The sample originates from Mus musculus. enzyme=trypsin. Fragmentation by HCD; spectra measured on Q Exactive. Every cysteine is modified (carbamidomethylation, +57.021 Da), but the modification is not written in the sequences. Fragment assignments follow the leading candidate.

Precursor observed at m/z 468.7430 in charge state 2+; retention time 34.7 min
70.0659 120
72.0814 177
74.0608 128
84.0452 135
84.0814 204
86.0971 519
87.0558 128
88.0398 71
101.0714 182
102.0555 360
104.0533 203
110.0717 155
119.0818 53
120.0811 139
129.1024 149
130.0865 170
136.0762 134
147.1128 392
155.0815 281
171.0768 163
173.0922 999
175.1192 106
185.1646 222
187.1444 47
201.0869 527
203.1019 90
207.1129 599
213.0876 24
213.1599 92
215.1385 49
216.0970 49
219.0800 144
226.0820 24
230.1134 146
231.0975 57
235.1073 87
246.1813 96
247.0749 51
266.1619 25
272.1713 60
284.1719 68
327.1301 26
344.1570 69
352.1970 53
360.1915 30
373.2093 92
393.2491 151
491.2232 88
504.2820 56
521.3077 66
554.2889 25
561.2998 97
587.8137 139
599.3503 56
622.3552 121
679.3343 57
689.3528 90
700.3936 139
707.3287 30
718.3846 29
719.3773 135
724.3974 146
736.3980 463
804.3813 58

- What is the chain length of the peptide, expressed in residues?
  8 residues in total.

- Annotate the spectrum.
  147.11 = y(1), 246.18 = y(2), 393.25 = y(3), 521.31 = y(4), 622.36 = y(5), 736.40 = y(6), 201.09 = b(2), 129.10 = y(1)-H2O, 130.09 = y(1)-NH3, 504.28 = y(4)-NH3, 718.38 = y(6)-H2O, 719.38 = y(6)-NH3, 360.19 = y(6)-NH3^2, 173.09 = a(2), 344.16 = NTQ internal, 491.22 = NTQF internal, 72.08 = immonium V, 74.06 = immonium T, 84.05 = immonium E-H2O, 84.08 = immonium K-NH3, 87.06 = immonium N, 101.07 = immonium Q, 102.06 = immonium E, 120.08 = immonium F

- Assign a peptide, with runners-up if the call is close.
  AENTQFVK (confident, 99%)

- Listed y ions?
  y1, y2, y3, y4, y5 and y6.

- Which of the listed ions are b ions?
  b2.

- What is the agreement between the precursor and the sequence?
  The expected m/z is 468.7429, making the error +0.2 ppm.

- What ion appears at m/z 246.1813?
  The peak at m/z 246.1813 is y(2): the last 2 residues (VK), charge 1+.